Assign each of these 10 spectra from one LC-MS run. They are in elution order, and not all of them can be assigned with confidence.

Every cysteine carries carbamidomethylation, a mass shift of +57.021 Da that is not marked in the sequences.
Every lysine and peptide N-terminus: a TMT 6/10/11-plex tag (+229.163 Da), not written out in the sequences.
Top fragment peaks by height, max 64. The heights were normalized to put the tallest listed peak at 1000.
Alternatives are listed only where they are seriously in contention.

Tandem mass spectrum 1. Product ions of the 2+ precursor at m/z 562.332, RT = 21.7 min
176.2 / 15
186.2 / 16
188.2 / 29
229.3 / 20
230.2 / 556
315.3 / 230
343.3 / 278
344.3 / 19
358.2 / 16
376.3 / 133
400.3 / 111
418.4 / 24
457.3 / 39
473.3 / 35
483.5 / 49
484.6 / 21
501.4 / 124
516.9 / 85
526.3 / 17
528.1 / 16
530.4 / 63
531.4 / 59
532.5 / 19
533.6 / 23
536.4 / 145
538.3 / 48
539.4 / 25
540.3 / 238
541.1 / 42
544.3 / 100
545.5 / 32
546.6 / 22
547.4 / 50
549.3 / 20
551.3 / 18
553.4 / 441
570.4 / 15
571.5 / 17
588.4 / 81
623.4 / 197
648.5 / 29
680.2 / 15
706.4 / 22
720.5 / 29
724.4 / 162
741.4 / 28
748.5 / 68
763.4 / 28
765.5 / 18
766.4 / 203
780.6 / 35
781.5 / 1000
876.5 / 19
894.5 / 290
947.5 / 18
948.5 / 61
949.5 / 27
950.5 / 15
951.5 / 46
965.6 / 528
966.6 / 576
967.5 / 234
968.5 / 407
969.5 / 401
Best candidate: NIHGNALR
P(correct): 80%
Other candidates: n/a
Peak labels:
| m/z | ion |
|---|---|
| 457.3 | b2 |
| 473.3 | y4 |
| 530.4 | y5 |
| 553.4 | prec-H2O(2+) |
| 623.4 | a4 |
| 748.5 | b5-NH3 |
| 763.4 | y7-NH3 |
| 780.6 | y7 |

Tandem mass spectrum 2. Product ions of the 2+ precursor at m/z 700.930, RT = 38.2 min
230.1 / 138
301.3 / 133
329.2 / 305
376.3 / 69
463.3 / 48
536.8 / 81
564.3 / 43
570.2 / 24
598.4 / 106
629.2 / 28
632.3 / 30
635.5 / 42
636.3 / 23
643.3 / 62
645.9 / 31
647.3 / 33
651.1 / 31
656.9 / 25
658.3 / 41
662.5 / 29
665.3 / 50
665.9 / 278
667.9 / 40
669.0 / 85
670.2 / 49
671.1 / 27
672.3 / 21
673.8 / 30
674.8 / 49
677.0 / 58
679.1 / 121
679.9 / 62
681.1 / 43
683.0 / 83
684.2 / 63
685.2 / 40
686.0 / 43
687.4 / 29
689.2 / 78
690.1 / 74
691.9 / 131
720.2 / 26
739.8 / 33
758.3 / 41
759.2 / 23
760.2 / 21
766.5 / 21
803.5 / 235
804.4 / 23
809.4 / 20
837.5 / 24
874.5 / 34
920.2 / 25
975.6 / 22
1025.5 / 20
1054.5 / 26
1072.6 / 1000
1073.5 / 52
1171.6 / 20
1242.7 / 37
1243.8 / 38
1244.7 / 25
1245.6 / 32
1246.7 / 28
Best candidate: VPTAPAATSK
P(correct): 90%
Other candidates: n/a
Peak labels:
| m/z | ion |
|---|---|
| 301.3 | a1 |
| 329.2 | b1 |
| 376.3 | y1 |
| 463.3 | y2 |
| 536.8 | y9(2+) |
| 564.3 | y3 |
| 598.4 | b4 |
| 635.5 | y4 |
| 636.3 | y4+i |
| 691.9 | prec-H2O(2+) |
| 766.5 | b6 |
| 803.5 | y6 |
| 804.4 | y6+i |
| 837.5 | b7 |
| 874.5 | y7 |
| 975.6 | y8 |
| 1025.5 | b9 |
| 1054.5 | y9-H2O |
| 1072.6 | y9 |
| 1073.5 | y9+i |

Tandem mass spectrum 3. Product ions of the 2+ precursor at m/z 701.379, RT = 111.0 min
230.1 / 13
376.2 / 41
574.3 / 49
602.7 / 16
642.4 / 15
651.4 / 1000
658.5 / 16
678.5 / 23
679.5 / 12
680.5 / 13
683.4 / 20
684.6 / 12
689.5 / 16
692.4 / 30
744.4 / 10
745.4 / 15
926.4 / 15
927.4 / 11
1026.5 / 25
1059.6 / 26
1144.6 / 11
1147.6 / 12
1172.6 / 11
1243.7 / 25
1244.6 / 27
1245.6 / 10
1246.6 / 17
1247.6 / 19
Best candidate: unidentified

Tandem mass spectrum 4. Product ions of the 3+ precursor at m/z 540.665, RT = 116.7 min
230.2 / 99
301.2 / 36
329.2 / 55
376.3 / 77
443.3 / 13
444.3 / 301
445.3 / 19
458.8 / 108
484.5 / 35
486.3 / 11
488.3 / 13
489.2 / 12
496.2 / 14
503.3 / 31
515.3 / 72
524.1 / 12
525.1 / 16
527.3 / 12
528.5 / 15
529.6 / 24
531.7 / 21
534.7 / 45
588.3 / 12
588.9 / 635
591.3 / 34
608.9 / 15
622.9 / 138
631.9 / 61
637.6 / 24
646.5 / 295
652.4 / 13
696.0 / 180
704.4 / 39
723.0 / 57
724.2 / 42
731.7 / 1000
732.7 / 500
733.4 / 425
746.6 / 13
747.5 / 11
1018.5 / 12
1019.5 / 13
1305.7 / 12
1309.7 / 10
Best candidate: unknown

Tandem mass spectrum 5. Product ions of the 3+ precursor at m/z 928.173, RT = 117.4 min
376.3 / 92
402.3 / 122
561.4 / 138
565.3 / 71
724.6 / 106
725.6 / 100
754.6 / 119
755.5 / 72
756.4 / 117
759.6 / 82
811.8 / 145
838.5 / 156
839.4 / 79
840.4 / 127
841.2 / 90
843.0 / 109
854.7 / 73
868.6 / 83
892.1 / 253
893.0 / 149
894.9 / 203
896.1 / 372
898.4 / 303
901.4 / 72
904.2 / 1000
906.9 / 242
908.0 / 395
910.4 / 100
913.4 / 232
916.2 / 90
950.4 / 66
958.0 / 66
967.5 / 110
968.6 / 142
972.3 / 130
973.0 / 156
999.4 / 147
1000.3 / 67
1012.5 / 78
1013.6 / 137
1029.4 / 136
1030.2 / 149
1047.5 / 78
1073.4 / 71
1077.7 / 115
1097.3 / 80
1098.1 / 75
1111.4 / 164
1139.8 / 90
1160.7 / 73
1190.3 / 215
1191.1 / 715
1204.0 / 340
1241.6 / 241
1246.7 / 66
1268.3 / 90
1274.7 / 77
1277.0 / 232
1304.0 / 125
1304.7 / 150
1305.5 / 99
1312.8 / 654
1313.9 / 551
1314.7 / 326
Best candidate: unknown

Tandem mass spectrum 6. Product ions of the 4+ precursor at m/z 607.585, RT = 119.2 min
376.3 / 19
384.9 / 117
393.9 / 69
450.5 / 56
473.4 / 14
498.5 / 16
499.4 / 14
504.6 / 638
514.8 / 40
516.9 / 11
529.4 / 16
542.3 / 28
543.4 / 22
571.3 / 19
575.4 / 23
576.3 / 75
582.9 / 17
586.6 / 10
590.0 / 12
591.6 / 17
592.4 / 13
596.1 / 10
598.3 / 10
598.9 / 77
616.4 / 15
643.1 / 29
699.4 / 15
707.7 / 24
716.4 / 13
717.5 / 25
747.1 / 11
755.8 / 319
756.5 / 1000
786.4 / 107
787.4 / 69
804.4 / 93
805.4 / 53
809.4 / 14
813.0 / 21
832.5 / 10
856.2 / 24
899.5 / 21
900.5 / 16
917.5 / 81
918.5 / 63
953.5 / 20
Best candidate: none found

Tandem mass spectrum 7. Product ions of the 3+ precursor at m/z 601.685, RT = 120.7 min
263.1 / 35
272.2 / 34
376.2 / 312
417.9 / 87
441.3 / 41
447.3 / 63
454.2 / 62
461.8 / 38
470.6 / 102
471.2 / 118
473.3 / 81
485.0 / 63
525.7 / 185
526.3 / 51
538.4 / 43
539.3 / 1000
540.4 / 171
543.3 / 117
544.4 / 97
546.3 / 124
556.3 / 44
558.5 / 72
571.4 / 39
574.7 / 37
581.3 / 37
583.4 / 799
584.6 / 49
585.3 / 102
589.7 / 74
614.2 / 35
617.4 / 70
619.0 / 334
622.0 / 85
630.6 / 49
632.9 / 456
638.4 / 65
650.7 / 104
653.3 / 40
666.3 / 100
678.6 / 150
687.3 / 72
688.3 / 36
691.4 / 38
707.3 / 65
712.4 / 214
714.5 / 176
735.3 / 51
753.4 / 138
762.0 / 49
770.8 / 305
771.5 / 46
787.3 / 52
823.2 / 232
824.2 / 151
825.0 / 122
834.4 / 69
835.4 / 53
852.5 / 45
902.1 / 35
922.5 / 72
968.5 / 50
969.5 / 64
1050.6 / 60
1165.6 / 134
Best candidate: no peptide assigned

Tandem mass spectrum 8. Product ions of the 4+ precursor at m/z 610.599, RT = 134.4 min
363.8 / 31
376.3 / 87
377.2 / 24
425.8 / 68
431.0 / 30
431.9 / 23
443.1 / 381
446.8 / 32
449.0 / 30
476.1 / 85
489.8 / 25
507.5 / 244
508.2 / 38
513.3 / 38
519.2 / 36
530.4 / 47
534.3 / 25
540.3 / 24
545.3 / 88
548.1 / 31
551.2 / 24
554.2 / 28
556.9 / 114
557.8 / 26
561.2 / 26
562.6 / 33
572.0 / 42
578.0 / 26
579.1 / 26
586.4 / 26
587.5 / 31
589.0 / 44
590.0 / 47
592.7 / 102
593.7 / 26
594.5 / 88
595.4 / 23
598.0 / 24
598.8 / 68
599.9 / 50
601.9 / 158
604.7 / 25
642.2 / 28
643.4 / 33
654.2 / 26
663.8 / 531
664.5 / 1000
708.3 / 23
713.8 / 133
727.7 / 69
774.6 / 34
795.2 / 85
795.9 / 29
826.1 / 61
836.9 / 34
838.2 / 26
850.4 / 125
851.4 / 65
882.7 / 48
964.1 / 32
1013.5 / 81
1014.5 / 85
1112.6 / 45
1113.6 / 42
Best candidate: no reliable match

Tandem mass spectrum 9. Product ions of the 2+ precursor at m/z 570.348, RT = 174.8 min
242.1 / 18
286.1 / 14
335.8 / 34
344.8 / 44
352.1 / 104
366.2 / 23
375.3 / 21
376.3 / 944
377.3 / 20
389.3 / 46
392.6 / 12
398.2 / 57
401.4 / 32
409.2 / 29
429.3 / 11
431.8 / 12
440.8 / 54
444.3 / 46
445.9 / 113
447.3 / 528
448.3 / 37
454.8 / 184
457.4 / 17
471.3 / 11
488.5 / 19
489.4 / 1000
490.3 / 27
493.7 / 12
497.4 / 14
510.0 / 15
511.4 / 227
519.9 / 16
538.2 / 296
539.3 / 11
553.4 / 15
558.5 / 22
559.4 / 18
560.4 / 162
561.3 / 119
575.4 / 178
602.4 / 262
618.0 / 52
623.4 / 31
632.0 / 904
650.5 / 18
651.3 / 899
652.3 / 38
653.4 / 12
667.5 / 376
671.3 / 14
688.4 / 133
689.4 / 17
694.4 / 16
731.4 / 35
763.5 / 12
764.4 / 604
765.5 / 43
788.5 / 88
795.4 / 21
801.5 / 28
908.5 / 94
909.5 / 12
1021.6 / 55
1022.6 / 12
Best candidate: unknown

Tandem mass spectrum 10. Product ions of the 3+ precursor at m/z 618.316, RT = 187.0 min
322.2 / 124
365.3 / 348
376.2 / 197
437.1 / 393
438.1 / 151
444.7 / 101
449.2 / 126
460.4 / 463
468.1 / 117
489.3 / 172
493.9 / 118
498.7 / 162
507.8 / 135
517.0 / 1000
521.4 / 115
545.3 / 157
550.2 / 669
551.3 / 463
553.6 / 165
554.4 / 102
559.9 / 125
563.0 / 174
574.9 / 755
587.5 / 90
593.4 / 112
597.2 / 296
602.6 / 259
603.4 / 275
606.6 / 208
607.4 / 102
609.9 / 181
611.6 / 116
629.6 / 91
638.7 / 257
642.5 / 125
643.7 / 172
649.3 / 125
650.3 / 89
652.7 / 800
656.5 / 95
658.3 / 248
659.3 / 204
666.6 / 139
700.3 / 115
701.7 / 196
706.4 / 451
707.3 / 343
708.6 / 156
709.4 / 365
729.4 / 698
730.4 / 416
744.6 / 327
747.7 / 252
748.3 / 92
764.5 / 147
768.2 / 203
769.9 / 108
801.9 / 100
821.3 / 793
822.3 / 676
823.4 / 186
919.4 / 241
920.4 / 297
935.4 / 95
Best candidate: unidentified

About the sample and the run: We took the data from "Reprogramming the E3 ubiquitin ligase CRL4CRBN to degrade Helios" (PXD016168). organism=Homo sapiens. Conditions of this sample: run type: fraction series; strain: Jurkat; material: cells; health: T-cell acute lymphoblastic leukemia cell line; time: 4 hours; tmt channels: vehicle (DMSO) x3, ALV1 1 µM, ALV2 1 µM; fraction: 4. Peptides were produced with trypsin as the protease. Measured on Orbitrap Fusion Lumos (CID). MS2 resolution: low (0.5 m/z tolerance).